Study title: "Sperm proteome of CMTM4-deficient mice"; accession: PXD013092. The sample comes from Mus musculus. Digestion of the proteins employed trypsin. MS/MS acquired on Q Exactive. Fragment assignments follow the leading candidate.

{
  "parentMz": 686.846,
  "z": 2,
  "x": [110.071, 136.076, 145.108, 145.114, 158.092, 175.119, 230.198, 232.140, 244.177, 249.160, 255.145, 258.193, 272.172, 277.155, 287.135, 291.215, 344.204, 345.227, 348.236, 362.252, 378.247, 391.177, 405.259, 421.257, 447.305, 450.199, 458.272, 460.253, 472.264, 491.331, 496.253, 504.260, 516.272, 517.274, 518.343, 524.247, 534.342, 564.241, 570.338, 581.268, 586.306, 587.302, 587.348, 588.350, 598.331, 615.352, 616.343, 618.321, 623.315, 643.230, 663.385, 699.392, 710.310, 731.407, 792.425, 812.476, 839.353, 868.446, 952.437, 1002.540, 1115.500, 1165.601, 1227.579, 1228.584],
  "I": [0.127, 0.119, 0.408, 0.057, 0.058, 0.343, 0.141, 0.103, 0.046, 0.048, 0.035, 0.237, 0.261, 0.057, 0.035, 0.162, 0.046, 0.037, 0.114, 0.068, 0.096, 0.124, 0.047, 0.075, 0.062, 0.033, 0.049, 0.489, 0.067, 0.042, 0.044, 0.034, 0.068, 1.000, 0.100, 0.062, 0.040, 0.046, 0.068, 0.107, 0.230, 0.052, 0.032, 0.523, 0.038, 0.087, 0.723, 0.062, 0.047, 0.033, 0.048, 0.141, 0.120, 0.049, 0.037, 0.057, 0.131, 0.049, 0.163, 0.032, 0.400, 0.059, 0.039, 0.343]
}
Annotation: Y immonium = 136.076, tag ion = 145.108, y1-17 = 158.092, y1 = 175.119, a1 = 230.198, b1 = 258.193, y2-17 = 287.135, b2 = 421.257, y3-17 = 450.199, b3 = 534.342, y4-17 = 564.241, y4 = 581.268, b4 = 663.385, y5 = 710.310, b5 = 792.425, y6 = 839.353, y7 = 952.437, y8 = 1115.500
Proposed peptide: [iTRAQ4plex]-IYLEENYER
Estimated confidence: secure, 99%
Modified residues: an iTRAQ 4-plex tag on the N-terminus; Molecular formula: C59[13C]3H93N14[15N]O20; Bonds covered: 6 of 8; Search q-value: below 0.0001; Protein: Integral membrane protein 2C (Itm2c, Q91VK4); Residues: 122-130; Protein's organism: Mus musculus; Measured neutral mass: 1371.677 Da; Residues the ladder does not order: N6-E8